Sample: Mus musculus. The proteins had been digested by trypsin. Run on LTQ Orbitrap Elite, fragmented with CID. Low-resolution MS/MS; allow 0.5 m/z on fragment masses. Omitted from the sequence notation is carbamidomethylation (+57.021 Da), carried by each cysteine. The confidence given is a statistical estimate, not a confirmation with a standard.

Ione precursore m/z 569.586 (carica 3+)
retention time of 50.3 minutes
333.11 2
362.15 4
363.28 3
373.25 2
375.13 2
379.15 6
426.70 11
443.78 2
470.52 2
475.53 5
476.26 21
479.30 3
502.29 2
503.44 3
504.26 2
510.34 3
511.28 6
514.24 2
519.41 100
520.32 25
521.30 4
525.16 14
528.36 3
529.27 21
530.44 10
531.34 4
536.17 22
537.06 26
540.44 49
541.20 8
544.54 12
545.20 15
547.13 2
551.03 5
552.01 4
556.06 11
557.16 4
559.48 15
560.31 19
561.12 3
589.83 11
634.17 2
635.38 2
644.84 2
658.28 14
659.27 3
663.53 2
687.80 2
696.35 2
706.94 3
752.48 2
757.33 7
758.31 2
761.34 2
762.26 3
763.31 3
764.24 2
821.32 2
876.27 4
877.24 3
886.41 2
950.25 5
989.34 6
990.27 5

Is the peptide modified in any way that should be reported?
Yes, the peptide carries phosphorylation on S2.

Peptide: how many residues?
16 residues in total.

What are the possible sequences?
- GS[Phospho]GHPAYAEVEPVGEK [near certain]

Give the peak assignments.
333.11,y3
529.27,y5
658.28,y6
757.33,y7
886.41,y8
479.30,y9++
821.32,b8
950.25,b9
525.16,b10++
589.83,b11++
511.28,y5-H2O
362.15,b8-H3PO4++
426.70,b9-H3PO4++
540.44,b11-H3PO4++
537.06,parent-H3PO4+++
530.44,y5 isotope
659.27,y6 isotope
758.31,y7 isotope

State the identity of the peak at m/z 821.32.
The m/z 821.32 peak is b8, meaning the first 8 residues (GSGHPAYA), charge 1+.

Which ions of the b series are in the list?
b8, b9, b10 and b11.